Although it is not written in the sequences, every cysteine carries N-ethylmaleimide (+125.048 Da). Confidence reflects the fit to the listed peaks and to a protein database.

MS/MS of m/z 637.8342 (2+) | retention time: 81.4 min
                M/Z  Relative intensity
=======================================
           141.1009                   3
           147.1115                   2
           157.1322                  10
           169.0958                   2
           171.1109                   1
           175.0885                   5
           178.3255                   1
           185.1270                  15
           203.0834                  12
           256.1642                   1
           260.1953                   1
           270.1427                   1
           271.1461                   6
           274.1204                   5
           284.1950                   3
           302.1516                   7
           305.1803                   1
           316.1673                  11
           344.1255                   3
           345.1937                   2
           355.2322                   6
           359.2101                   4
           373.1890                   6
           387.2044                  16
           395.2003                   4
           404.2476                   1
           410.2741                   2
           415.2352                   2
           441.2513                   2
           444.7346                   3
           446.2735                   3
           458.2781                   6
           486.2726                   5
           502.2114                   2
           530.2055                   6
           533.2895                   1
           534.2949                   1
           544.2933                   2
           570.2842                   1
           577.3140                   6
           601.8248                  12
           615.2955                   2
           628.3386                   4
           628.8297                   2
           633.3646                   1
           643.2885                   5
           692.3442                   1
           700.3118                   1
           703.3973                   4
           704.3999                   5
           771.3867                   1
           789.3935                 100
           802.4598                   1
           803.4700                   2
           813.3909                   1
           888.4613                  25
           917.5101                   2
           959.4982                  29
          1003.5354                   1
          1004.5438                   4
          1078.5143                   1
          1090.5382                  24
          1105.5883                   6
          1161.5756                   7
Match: LAMAVPDMWIK
Reliability: 99%
Also possible: none found
Modified residues: none; Error: -1.9 ppm; Intensity explained: 78%; Cleavages seen: 10 of 10; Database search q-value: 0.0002; Observed mass: 1273.654 Da; Stretches of unproven order: none
Ion assignments: 789.3935 y6, 959.4982 y8, 888.4613 y7, 1090.5382 y9, 387.2044 b4, 185.1270 b2, 203.0834 int AM, 316.1673 b3, 157.1322 a2, 1161.5756 y10, 302.1516 int MAV, 373.1890 int AMAV, 530.2055 int PDMW, 577.3140 y4, 458.2781 a5, 643.2885 int PDMWI, 486.2726 b5, 274.1204 int AMA, 175.0885 int AM-CO, 395.2003 y6++, 359.2101 a4, 344.1255 int PDM, 446.2735 y3, 444.7346 y7++, 147.1115 y1, 628.8297 parent-H2O++, 692.3442 y5, 260.1953 y2, 171.1109 int AV, 771.3867 y6-H2O
Probably co-isolated: APTSNVAVEVGTK/2 at m/z 636.84, with 169.0958 b2, 270.1427 b3, 305.1803 y3, 404.2476 y4, 533.2895 y5, 570.2842 b6, 703.3973 y7, 802.4598 y8, 1003.5354 y10

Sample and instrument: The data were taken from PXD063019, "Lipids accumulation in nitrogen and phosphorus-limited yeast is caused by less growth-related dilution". The study covers Yarrowia lipolytica and Rhodotorula toruloides. Recorded for this sample: strain: IFO0880; material: cells; method: label-free data-dependent acquisition, Orbitrap Fusion Lumos. Proteins were proteolysed with trypsin. The peptide ions were fragmented by HCD.